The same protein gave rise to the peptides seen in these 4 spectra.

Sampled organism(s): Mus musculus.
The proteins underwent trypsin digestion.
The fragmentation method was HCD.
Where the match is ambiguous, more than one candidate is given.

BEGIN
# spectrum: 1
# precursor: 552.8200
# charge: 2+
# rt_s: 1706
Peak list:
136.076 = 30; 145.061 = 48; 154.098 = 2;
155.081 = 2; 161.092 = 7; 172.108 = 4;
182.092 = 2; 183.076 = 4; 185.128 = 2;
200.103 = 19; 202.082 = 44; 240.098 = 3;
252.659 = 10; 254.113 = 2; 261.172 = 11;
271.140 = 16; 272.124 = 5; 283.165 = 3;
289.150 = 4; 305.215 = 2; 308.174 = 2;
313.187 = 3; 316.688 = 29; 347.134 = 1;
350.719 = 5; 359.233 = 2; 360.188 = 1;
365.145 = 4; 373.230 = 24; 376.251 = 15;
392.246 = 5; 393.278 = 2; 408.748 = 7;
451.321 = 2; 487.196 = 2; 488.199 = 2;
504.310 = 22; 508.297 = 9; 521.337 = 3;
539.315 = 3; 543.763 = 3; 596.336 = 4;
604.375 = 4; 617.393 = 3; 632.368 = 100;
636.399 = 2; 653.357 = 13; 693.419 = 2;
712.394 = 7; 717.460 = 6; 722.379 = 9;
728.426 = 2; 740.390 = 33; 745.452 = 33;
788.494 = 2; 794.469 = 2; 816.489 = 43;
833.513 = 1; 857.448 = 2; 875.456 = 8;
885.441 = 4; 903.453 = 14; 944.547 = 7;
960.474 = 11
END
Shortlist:
- (+304.21)-AQQLAQAA 0.99
Assigned peaks: 161.09 y2, 271.14 y3-H2O, 272.12 y3-NH3, 289.15 y3, 305.22 intact tag, 313.19 int QLA, 360.19 y4, 376.25 b1, 504.31 b2, 604.38 a3, 632.37 b3, 717.46 a4, 728.43 b4-NH3, 745.45 b4, 788.49 a5, 816.49 b5, 944.55 b6

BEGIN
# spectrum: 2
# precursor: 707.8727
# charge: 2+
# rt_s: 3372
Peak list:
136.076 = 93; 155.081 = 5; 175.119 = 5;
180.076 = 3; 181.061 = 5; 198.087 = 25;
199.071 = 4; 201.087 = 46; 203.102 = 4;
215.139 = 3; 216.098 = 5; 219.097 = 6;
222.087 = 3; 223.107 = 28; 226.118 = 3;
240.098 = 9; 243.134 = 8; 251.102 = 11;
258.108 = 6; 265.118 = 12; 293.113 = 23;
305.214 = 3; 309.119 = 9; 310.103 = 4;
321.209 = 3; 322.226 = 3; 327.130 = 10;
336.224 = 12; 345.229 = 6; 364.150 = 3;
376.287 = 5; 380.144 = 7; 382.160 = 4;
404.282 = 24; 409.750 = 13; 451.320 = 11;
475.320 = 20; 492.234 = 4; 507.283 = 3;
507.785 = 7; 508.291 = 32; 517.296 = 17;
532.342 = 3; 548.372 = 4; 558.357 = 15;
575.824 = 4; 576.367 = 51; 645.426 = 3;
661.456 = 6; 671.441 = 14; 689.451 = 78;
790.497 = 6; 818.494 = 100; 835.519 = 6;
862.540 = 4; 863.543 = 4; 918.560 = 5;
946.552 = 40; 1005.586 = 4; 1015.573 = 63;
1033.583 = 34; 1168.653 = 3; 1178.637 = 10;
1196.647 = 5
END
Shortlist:
- (+304.21)-VATLEQSYEA 0.99
Assigned peaks: 136.08 immonium Y, 198.09 int QS-H2O, 201.09 y2-H2O, 215.14 int TL, 216.10 int QS, 219.10 y2, 223.11 int SY-CO, 240.10 int EQ-H2O, 243.13 int LE, 251.10 int SY, 258.11 int EQ, 265.12 int YE-CO, 293.11 int YE, 305.21 intact tag, 364.15 y3-H2O, 376.29 a1, 380.14 int SYE, 382.16 y3, 404.28 b1, 475.32 b2, 548.37 a3, 558.36 b3-H2O, 576.37 b3, 661.46 a4, 671.44 b4-H2O, 689.45 b4, 790.50 a5, 818.49 b5, 918.56 a6, 946.55 b6, 1005.59 a7, 1015.57 b7-H2O, 1033.58 b7, 1168.65 a8, 1178.64 b8-H2O, 1196.65 b8

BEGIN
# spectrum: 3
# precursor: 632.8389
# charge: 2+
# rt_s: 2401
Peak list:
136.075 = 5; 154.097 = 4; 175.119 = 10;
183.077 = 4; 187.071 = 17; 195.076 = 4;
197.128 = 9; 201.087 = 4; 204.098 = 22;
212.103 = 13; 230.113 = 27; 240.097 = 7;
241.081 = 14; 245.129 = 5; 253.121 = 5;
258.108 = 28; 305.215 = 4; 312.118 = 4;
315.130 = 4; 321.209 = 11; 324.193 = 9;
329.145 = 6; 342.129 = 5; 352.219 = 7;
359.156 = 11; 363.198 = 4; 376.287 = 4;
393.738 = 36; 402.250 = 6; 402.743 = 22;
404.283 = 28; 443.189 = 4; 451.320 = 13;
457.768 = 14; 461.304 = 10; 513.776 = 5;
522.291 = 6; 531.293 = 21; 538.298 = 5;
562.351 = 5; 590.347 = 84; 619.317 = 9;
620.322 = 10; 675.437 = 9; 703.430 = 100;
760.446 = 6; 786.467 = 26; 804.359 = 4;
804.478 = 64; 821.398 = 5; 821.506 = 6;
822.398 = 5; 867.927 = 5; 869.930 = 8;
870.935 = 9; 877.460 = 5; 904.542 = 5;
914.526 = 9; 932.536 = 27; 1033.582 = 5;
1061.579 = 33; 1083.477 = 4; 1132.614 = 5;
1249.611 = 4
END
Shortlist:
- (+304.21)-VGELTQEAN 0.99
Assigned peaks: 183.08 int EA-H2O, 187.07 y2-NH3, 201.09 int EA, 204.10 y2, 212.10 int TQ-H2O, 230.11 int TQ, 240.10 int QE-H2O, 258.11 int QE, 305.22 intact tag, 315.13 y3-H2O, 329.15 int QEA, 359.16 int TQE, 376.29 a1, 404.28 b1, 443.19 y4-H2O, 461.30 b2, 562.35 a3, 590.35 b3, 675.44 a4, 703.43 b4, 786.47 b5-H2O, 804.48 b5, 904.54 a6, 914.53 b6-H2O, 932.54 b6, 1033.58 a7, 1061.58 b7, 1132.61 b8

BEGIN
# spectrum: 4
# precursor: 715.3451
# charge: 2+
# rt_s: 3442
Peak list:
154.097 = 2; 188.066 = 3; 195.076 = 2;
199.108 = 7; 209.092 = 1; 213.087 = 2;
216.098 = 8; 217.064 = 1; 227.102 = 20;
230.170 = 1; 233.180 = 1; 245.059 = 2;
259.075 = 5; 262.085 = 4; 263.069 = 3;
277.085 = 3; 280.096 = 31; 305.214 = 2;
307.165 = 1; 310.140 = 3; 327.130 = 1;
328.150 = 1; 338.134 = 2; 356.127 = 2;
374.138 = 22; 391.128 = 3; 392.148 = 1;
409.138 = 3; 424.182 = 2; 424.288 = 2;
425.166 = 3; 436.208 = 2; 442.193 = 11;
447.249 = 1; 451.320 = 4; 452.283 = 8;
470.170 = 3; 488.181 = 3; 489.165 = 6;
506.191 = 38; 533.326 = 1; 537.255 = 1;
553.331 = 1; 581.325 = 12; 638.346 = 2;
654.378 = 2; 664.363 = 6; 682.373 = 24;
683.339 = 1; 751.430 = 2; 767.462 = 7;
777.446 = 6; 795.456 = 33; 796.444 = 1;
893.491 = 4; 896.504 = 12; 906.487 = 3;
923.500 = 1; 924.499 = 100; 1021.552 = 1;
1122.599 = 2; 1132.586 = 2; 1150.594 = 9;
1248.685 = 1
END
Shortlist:
- (+304.21)-FETLEPEM(+15.99)N 0.99
Assigned peaks: 199.11 int EP-CO, 209.09 int EP-H2O, 216.10 y2-CH4SO, 227.10 int EP, 259.08 int EM(+15.99)-H2O, 262.09 y2-H2O, 263.07 y2-NH3, 277.09 int EM(+15.99), 280.10 y2, 305.21 intact tag, 356.13 int PEM(+15.99)-H2O, 374.14 int PEM(+15.99), 391.13 y3-H2O, 409.14 y3, 424.29 a1, 442.19 y4-CH4SO, 452.28 b1, 488.18 y4-H2O, 489.17 y4-NH3, 506.19 y4, 553.33 a2, 581.33 b2, 654.38 a3, 664.36 b3-H2O, 682.37 b3, 767.46 a4, 777.45 b4-H2O, 795.46 b4, 896.50 a5, 906.49 b5-H2O, 924.50 b5, 1021.55 b6, 1122.60 a7, 1132.59 b7-H2O, 1150.59 b7

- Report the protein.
  Spectrin beta chain (Sptbn2, Q68FG2).